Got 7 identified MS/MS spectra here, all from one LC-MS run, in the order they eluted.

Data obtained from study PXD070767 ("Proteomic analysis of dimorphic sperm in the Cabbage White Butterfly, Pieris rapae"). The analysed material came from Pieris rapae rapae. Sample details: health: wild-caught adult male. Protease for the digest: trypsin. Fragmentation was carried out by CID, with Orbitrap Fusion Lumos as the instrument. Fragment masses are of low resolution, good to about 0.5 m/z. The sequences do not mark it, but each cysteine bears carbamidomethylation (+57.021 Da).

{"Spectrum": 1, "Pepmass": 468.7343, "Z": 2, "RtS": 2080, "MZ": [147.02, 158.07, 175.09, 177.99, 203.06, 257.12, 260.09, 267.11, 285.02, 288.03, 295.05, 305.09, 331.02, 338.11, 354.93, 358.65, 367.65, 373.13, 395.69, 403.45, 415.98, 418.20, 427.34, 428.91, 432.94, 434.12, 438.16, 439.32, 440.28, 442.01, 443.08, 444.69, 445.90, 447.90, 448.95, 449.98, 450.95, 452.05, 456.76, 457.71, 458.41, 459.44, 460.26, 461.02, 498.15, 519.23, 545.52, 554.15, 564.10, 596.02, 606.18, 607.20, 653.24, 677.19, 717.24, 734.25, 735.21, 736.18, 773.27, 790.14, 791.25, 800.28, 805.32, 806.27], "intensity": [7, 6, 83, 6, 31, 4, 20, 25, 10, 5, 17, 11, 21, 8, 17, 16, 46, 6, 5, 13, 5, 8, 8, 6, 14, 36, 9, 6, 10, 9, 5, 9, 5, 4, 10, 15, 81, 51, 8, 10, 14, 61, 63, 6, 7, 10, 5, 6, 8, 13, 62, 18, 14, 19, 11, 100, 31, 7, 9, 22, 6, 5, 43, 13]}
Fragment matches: 147.02 -> y1, 260.09 -> y2, 519.23 -> y4, 606.18 -> y5, 734.25 -> y6, 367.65 -> y6 2+, 805.32 -> y7, 203.06 -> b2, 331.02 -> b3, 418.20 -> b4, 677.19 -> b6, 790.14 -> b7, 717.24 -> y6-NH3, 773.27 -> b7-NH3, 175.09 -> a2, 459.44 -> p-H2O 2+, 607.20 -> y5 13C, 735.21 -> y6 13C, 791.25 -> b7 13C, 806.27 -> y7 13C
Best match: MAQSCVIK 0.98

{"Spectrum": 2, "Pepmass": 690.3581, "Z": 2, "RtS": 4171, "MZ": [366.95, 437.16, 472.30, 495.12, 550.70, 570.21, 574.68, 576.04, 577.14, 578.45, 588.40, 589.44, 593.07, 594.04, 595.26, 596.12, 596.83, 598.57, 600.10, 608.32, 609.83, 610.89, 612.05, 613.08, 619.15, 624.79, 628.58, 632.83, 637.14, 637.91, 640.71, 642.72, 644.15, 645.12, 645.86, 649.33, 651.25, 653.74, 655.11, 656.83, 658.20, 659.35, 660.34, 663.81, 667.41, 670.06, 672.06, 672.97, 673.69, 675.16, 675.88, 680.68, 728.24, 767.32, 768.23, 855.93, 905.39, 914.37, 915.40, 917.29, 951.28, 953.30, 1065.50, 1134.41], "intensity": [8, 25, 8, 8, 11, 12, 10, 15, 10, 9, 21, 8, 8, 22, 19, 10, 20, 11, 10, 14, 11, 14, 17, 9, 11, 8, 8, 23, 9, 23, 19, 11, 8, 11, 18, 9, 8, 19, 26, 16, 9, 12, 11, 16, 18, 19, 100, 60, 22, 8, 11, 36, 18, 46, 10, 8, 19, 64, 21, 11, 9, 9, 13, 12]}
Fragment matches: 905.39 -> y9, 1065.50 -> y10, 655.11 -> y13 2+, 588.40 -> b6, 675.16 -> b7, 1134.41 -> b12, 570.21 -> b6-H2O, 589.44 -> b6 13C
Best match: AATACLSGAFAIAR 0.90

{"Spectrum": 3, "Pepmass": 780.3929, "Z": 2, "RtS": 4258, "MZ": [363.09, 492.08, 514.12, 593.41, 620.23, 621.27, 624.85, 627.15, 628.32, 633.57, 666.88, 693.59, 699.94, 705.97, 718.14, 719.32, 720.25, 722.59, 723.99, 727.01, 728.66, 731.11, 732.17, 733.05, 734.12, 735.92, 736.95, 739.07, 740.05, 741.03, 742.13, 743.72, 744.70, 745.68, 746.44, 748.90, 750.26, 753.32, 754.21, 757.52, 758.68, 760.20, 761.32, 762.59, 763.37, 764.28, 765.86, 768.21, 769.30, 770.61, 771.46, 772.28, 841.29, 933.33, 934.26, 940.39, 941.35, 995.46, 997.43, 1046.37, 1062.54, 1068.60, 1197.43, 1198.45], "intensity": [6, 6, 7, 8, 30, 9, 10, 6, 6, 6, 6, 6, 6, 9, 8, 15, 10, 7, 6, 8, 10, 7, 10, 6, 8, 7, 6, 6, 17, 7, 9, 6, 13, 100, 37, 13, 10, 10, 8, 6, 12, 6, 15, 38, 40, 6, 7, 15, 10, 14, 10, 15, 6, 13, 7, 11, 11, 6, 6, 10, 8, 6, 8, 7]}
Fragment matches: 363.09 -> y3, 492.08 -> y4, 620.23 -> y6, 719.32 -> y7, 933.33 -> y9, 1046.37 -> y10, 744.70 -> y14 2+, 514.12 -> b5, 627.15 -> b6, 742.13 -> b7, 841.29 -> b8, 940.39 -> b9, 997.43 -> b10, 1068.60 -> b11, 1197.43 -> b12, 772.28 -> p-NH3 2+, 621.27 -> y6 13C, 934.26 -> y9 13C, 1198.45 -> b12 13C
Best match: AAEELIDVVGAESEK 0.99

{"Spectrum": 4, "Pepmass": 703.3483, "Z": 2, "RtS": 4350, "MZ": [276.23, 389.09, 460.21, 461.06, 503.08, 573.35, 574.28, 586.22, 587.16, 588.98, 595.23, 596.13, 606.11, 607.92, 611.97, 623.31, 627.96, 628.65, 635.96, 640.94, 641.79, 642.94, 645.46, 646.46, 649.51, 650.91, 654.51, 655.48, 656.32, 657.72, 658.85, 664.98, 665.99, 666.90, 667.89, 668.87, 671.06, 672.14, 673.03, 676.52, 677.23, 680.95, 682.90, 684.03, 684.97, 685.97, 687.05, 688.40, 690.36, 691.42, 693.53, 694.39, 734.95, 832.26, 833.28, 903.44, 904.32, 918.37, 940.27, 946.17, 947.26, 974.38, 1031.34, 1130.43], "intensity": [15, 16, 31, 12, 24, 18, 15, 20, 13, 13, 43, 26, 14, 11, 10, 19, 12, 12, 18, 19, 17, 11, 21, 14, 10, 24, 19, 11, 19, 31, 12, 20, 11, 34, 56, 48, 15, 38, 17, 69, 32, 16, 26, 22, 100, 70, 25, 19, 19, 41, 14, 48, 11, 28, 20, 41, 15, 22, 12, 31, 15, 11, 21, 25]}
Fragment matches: 389.09 -> y3, 460.21 -> y4, 573.35 -> y5, 672.14 -> y6, 832.26 -> y7, 903.44 -> y8, 974.38 -> y9, 1031.34 -> y10, 503.08 -> b6, 946.17 -> b10, 1130.43 -> b12, 694.39 -> p-H2O 2+, 461.06 -> y4 13C, 673.03 -> y6 13C, 904.32 -> y8 13C, 947.26 -> b10 13C
Best match: GDMAGAACVLAITR 0.99

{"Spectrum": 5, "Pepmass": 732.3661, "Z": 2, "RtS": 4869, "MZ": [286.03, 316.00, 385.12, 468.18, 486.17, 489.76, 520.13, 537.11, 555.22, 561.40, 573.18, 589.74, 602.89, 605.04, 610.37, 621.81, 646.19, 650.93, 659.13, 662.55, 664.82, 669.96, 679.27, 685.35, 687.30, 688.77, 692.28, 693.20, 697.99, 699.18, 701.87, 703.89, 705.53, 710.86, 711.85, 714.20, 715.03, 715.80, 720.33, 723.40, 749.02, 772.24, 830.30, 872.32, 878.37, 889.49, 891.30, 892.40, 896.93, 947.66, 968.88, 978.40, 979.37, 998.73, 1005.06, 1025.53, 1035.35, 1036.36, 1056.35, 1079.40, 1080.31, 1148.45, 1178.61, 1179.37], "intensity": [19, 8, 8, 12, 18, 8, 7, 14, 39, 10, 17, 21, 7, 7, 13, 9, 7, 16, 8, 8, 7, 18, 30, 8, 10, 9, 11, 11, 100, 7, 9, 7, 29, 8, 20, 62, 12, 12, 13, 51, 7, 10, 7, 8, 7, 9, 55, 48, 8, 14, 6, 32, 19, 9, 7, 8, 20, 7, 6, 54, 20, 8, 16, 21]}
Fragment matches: 537.11 -> y5, 891.30 -> y8, 978.40 -> y9, 489.76 -> y9 2+, 1079.40 -> y10, 1178.61 -> y11, 589.74 -> y11 2+, 646.19 -> y12 2+, 286.03 -> b3, 385.12 -> b4, 486.17 -> b5, 573.18 -> b6, 520.13 -> y5-NH3, 468.18 -> b5-H2O, 555.22 -> b6-H2O, 723.40 -> p-H2O 2+, 979.37 -> y9 13C, 1080.31 -> y10 13C
Best match: DGIVTSPAWSFGAR 0.99

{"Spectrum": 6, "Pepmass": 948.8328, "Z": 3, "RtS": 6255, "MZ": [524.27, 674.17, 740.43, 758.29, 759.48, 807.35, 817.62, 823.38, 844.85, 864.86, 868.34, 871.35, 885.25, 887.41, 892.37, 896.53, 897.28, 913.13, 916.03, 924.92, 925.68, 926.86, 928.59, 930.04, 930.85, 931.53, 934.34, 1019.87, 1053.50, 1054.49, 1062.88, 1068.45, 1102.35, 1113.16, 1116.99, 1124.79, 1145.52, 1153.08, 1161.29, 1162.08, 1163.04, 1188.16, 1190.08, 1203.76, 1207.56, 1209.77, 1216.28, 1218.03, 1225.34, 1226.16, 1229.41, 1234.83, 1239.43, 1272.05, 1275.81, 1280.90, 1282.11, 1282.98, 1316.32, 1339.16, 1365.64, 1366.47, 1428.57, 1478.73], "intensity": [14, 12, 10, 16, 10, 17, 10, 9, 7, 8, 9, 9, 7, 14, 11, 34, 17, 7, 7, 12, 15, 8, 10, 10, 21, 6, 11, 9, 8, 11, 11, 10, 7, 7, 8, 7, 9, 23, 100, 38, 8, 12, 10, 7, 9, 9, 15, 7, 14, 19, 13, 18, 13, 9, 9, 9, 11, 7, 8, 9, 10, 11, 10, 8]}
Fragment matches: 807.35 -> y6, 1068.45 -> y8, 1365.64 -> y11, 896.53 -> y15 2+, 1161.29 -> y20 2+, 1282.11 -> y22 2+, 1339.16 -> y23 2+, 524.27 -> b5, 1053.50 -> b10, 740.43 -> b14 2+, 1019.87 -> b19 2+, 817.62 -> b8 or y21 3+
Best match: APLLEPVPHVPTIDSPLNFLNFEER 0.90

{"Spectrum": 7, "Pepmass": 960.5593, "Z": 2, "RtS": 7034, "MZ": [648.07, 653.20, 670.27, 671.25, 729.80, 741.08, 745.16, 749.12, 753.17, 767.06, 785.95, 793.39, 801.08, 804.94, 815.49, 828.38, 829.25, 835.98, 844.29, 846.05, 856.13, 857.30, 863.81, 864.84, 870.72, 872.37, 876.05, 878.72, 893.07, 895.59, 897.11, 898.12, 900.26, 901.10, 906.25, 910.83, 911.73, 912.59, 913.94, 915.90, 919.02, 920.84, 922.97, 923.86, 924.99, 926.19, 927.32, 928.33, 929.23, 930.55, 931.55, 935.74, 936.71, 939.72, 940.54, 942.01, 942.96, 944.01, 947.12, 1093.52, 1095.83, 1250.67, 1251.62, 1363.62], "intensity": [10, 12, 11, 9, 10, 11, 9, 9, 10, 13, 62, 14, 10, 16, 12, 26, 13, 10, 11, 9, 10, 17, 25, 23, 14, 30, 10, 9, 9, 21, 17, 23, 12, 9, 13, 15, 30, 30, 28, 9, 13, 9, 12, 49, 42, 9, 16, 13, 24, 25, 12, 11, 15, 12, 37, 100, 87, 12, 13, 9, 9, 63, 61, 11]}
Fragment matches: 828.38 -> y8, 927.32 -> y9, 1250.67 -> y12, 1363.62 -> y13, 670.27 -> b7, 829.25 -> y8 13C, 1251.62 -> y12 13C
Best match: VTDLGAIPLLVGLLSDPAR 0.90